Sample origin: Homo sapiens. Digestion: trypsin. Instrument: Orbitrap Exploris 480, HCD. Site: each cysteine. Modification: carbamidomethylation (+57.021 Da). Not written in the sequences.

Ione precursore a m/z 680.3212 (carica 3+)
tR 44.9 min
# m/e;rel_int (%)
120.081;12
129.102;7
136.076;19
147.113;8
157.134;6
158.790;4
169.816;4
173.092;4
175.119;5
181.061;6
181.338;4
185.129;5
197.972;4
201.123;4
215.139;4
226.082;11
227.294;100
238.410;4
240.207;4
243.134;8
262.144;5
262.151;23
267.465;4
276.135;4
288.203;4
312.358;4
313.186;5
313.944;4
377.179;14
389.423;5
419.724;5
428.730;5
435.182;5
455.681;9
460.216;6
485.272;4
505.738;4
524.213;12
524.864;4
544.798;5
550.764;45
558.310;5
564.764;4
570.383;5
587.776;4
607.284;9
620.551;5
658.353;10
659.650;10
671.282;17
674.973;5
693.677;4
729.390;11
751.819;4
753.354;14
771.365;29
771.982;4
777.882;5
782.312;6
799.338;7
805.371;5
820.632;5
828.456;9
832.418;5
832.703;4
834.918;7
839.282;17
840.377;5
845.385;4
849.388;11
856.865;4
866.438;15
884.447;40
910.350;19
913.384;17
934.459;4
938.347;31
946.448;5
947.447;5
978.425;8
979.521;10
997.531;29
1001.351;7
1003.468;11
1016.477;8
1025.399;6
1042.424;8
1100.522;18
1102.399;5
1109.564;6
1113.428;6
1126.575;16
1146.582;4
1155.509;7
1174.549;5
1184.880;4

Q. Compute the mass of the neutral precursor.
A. In daltons, 2037.942, from (m/z − 1.00728) × 3.

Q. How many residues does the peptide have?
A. It has 16 residues.

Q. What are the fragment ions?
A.
y1 +R: 175.119
y2 +S: 262.151
y3 +D: 377.179
y4 +M(+15.99): 524.213
y5 +F: 671.282
y6 +Q: 799.338
y7 +N: 913.384
y8 +E: 1042.424
y9 +L: 1155.509
b6: 771.365
b7 +I: 884.447
b8 +L: 997.531
b9 +E: 1126.575
y4-CH4SO: 460.216
y5-CH4SO: 607.284
y6-NH3: 782.312
y7-CH4SO: 849.388
y8-CH4SO: 978.425
y8-NH3: 1025.399
y15-H2O 2+: 946.448
b6-H2O: 753.354
b7-H2O: 866.438
b8-H2O: 979.521
imm F: 120.081

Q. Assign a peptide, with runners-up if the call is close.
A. EQIREDILENQFM(+15.99)DSR
P(correct): 0.99
Lower-ranked matches: nothing close

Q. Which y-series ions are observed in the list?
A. y1, y2, y3, y4, y5, y6, y7, y8 and y9.

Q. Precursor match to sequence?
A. Theory gives m/z 680.3215; the error is then -0.4 ppm.

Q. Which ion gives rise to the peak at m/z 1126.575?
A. Assignment for m/z 1126.575: b9, i.e. the first 9 residues (EQIREDILE), charge 1+.

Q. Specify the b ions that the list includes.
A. b6, b7, b8 and b9.